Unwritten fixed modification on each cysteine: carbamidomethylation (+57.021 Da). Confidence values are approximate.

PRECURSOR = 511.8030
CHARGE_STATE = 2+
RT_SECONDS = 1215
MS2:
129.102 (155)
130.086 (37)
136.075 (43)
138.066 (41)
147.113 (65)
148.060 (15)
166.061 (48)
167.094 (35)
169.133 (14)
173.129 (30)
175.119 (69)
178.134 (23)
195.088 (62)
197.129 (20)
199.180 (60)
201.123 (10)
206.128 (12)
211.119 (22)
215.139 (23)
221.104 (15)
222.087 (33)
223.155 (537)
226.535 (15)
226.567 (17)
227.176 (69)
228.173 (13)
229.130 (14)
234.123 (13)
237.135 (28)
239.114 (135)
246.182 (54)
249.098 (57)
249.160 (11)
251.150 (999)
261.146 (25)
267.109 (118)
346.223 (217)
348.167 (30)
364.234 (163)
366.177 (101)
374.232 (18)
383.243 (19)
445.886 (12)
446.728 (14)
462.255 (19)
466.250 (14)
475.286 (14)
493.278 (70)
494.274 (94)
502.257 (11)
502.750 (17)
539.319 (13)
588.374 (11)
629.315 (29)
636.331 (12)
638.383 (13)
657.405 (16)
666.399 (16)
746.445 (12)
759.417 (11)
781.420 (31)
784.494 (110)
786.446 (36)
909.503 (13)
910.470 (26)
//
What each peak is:
y1	147.113
y2	246.182
y4	475.286
y5	588.374
y7	784.494
b2	239.114
y1-H2O	129.102
y1-NH3	130.086
b2-H2O	221.104
b7-H2O	759.417
a2	211.119
Suggested sequence: THPVLTQVK
Confidence: strong, 90%
Theoretical neutral mass: 1021.5920 Da | Mass error: -0.6 ppm | Share of listed intensity explained: 15% | Protein match: Tetratricopeptide repeat protein (Ferpe_1284, H9UCX1) | Observed mass: 1021.591 Da | Order not shown by the fragments: T1-H2, P3-V4, T6-Q7

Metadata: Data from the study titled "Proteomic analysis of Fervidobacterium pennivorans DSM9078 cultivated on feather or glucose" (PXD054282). Derived from Fervidobacterium pennivorans DSM 9078. Digestion protease: trypsin. Spectra were acquired on Orbitrap Exploris 480.